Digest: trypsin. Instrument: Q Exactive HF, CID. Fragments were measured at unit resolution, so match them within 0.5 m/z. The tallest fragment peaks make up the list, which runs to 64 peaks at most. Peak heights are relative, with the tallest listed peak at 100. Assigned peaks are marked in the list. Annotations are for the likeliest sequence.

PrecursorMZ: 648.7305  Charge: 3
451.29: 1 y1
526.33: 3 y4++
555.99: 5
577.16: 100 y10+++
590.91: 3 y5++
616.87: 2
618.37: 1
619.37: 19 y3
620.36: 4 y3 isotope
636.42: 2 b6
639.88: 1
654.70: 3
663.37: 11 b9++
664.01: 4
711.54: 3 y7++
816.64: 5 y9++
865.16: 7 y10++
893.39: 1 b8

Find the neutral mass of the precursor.
Take the m/z, subtract 1.00728, multiply what remains by 3, and you get 1943.170 Da.

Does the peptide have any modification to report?
Yes, namely a TMTpro tag on K9 and a TMTpro tag on K12.

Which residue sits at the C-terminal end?
Lysine, symbol K.

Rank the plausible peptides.
TNPPLIQEK[+304.2071]PAK[+304.2071] 99%